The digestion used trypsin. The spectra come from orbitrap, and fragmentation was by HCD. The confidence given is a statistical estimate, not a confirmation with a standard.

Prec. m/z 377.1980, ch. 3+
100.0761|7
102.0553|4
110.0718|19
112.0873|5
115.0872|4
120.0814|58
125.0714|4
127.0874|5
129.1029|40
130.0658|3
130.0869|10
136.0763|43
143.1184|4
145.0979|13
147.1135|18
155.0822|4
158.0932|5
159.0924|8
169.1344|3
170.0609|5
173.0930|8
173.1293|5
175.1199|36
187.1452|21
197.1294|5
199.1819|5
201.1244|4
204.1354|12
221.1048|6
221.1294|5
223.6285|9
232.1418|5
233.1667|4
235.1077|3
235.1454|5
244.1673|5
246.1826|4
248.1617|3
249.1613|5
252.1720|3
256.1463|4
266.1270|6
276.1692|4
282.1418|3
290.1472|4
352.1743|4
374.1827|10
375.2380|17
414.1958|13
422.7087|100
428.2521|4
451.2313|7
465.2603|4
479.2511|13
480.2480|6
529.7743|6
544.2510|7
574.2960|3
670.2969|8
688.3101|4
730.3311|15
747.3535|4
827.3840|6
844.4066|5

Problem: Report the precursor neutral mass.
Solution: 1128.572 Da, the result of (m/z minus 1.00728) times 3.

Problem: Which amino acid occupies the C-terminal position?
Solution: R, that is, arginine.

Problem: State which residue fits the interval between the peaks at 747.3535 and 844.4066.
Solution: Gap 97.0531: proline (P), residue mass 97.0528.

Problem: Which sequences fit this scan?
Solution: ATIPWDRDR
Confidence: near certain, 99%

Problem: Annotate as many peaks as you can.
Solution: {"immonium R-NH3": 112.09, "a2": 145.10, "b2-H2O": 155.08, "y1-NH3": 158.09, "immonium W": 159.09, "b2": 173.09, "y1": 175.12, "y3²⁺": 223.63, "y6³⁺": 282.14, "y2": 290.15, "y5²⁺": 374.18, "y6-NH3²⁺": 414.20, "y6²⁺": 422.71, "y7²⁺": 479.25, "y8²⁺": 529.77, "y4-NH3": 544.25, "PWDRD internal": 670.30, "y5-NH3": 730.33, "y5": 747.35, "y6-NH3": 827.38, "y6": 844.41}